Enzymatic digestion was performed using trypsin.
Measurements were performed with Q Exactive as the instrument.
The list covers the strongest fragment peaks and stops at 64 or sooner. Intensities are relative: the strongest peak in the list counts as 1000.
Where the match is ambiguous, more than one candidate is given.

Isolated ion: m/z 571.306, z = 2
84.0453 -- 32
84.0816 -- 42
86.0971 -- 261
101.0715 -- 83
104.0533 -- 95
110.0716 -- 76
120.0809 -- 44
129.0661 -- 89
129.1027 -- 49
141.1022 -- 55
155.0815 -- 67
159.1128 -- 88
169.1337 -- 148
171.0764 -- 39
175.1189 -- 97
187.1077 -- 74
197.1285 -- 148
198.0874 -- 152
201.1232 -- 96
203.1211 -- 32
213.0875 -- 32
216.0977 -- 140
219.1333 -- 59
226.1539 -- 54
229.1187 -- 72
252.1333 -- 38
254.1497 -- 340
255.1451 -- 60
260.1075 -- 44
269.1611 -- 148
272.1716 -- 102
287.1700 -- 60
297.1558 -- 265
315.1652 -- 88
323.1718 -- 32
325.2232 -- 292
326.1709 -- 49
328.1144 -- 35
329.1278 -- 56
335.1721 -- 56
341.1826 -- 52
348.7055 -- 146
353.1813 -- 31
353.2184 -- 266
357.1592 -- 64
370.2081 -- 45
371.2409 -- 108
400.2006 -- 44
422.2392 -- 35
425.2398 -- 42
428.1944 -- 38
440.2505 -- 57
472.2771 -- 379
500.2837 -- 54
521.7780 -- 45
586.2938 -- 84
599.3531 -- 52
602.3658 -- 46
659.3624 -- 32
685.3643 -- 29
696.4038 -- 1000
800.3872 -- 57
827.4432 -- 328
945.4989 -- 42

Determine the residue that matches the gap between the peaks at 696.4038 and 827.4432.
Subtraction gives 131.0394, which matches the residue mass of methionine (M) (131.0405).

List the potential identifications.
GASVMPVEVPR (0.99)

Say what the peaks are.
y1 (175.1189), y2 (272.1716), y3 (371.2409), y4 (500.2837), y5 (599.3531), y6 (696.4038), y6^2+ (348.7055), y7 (827.4432), b2 (129.0661), b3 (216.0977), b4 (315.1652), y2-NH3 (255.1451), b3-H2O (198.0874), b4-H2O (297.1558), b5-H2O (428.1944), a2 (101.0715), a4 (287.1700), int. SV-CO (159.1128), int. PV-CO (169.1337), int. SV (187.1077), int. PV (197.1285), int. VE-CO (201.1232), int. VE (229.1187), int. PVE (326.1709), int. PVEV (425.2398), Imm-E-H2O (84.0453), Imm-M (104.0533)

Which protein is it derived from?
Isoleucine--tRNA ligase (ileS, Q1CZ22), residues 763 to 773.

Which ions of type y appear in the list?
y1, y2, y3, y4, y5, y6 and y7.

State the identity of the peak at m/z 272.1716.
Ion y2 is the peak at m/z 272.1716: the last 2 residues (PR), charge 1+.

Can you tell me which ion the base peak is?
The ion observed at m/z 696.4038 is y6. It represents the last 6 residues (PVEVPR), charge 1+.